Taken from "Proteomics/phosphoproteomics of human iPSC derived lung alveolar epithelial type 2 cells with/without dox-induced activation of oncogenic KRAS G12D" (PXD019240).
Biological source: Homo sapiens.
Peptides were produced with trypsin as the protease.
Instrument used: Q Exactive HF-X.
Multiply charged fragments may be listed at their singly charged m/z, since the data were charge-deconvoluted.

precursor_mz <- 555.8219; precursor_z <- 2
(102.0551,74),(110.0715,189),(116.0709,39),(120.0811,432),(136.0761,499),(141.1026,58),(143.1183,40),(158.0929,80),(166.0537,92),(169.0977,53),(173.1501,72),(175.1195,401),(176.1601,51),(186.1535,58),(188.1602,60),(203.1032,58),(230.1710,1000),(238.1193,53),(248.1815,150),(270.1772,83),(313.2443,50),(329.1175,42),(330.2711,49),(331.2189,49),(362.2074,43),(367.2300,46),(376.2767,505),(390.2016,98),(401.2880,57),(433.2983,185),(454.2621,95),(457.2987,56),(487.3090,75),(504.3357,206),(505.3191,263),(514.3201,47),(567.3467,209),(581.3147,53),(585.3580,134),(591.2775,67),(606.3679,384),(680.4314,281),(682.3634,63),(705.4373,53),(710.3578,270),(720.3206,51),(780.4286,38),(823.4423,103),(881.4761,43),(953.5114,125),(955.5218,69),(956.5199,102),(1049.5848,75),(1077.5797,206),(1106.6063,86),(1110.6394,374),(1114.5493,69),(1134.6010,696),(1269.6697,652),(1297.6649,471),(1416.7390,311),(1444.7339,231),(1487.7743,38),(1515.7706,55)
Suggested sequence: (tmt)-TYSELLR
Match probability: 90%
PTMs: a TMT 6/10/11-plex tag on the N-terminus
Formula: C47[13C]4H84N11[15N]O15
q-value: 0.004
Source protein: Tubulin polyglutamylase complex subunit 1 (TPGS1, Q6ZTW0)
Identified fragments: y1 at 175.1195, y3 at 401.2880, y6 at 780.4286, b1 at 331.2189, b3 at 581.3147, b4 at 710.3578, b5 at 823.4423, y1-NH3 at 158.0929, a4 at 682.3634, p at 1110.6394, Imm-E at 102.0551, Imm-Y at 136.0761, tag ion at 230.1710